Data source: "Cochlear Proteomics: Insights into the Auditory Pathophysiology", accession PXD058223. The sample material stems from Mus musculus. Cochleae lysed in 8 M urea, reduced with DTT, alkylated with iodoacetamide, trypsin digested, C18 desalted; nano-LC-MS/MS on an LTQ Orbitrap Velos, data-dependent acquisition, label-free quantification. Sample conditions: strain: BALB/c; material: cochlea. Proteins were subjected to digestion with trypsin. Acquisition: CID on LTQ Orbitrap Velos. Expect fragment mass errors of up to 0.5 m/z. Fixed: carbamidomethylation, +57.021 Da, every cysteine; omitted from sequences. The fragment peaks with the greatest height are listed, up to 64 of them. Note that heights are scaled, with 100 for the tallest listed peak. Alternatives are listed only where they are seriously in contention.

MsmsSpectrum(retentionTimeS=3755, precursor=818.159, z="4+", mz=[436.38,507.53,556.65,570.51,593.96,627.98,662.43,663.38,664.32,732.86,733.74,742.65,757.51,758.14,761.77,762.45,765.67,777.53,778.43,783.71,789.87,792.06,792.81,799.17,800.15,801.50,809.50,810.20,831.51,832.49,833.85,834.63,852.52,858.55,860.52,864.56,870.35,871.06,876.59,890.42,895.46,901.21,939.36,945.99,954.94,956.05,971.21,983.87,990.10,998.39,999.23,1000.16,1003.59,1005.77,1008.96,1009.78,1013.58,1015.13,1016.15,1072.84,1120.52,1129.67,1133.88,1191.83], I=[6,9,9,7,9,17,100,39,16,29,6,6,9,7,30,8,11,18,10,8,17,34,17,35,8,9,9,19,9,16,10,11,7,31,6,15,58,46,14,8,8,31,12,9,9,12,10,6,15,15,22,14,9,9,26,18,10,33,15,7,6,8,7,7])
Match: NLDNLKGTFASLSELHCDKLHVDPENFR
Match confidence: near certain
Modifications: only the fixed ones | Intensity explained: 54% | Neutral mass: 3268.607 Da | Residues the ladder does not order: N1-L2, D3-L5, K6-F9, S11-L12, L15-H16, C17-D18, P24-E25, N26-R28
Peak assignments: 436.38: y_3; 507.53: y_8^2; 570.51: b_5; 627.98: y_10^2; 662.43: y_5; 663.38: y_5 iso1; 732.86: y_18^3; 777.53: y_6; 778.43: y_6 iso1; 799.17: b_21^3; 858.55: y_22^3 or y_7-H2O; 870.35: b_23^3; 871.06: b_16^2; 876.59: y_7; 890.42: y_14^2; 901.21: y_23^3; 954.94: y_15^2; 998.39: y_16^2; 1003.59: b_9; 1008.96: b_18^2 or y_26-H2O^3; 1013.58: y_8; 1015.13: y_26^3; 1072.84: b_19^2